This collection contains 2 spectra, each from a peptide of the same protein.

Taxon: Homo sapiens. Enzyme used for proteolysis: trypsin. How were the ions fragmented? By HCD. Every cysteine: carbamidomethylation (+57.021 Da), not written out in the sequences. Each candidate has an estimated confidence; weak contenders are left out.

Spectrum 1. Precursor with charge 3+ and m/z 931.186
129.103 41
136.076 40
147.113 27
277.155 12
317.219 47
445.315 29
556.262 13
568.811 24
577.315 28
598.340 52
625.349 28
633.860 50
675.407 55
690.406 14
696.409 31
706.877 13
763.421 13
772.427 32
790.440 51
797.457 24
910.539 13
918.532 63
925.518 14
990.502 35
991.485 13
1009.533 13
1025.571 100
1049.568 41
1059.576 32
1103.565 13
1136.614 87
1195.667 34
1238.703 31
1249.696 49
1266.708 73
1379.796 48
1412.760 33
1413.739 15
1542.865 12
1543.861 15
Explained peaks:
147.113  y1+ +K
317.219  y3+ +GI
445.315  y4+ +K
675.407  y6+ +TE
790.440  y7+ +D
918.532  y8+ +K
1049.568  y9+ +M
1136.614  y10+ +S
568.811  y10++
1249.696  y11+ +L
625.349  y11++
1412.760  y12+ +Y
706.877  y12++
763.421  y13++ +L
696.409  b6+
797.457  b7+ +T
910.539  b8+ +I
1025.571  b9+ +D
1195.667  b11+ +LG
598.340  b11++
1266.708  b12+ +A
633.860  b12++
1379.796  b13+ +L
690.406  b13++
1542.865  b14+ +Y
129.103  y1-H2O+
772.427  y7-H2O+
925.518  parent-NH3+++
277.155  internal-LY
556.262  internal-PETID
136.076  immonium Y
1543.861  b14+ isotope
Best hit: SIRLPETIDLGALYLSMKDTEKGIK - 0.99

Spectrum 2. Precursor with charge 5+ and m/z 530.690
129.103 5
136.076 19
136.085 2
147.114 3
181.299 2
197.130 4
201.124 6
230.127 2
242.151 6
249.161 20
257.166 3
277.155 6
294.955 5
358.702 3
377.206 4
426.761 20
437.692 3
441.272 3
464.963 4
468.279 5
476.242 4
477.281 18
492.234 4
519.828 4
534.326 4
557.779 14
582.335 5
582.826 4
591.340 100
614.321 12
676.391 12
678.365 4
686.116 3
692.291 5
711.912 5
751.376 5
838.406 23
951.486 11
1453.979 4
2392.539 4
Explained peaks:
147.114  y1+ +K
377.206  y3+ +TE
492.234  y4+ +D
751.376  y6+ +MK
838.406  y7+ +S
951.486  y8+ +L
476.242  y8++
557.779  y9++ +Y
614.321  y10++ +L
257.166  b4++
426.761  b7++ +LPE
477.281  b8++ +T
591.340  b10++ +ID
676.391  b12++ +LG
711.912  b13++ +A
129.103  y1-H2O+
468.279  b8-H2O++
582.335  b10-H2O++
582.826  b10-NH3++
201.124  internal-SI
242.151  internal-LGA
249.161  internal-LY-CO
277.155  internal-LY
136.076  immonium Y
Best hit: RSIRLPETIDLGALYLSMKDTEK - 0.90

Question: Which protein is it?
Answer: Pleckstrin (PLEK, P08567).

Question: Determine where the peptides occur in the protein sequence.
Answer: RSIRLPETIDLGALYLSMKDTEK (116-138), SIRLPETIDLGALYLSMKDTEKGIK (117-141).

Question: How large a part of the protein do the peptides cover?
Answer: The coverage comes to 26 of 350 residues, or 7%.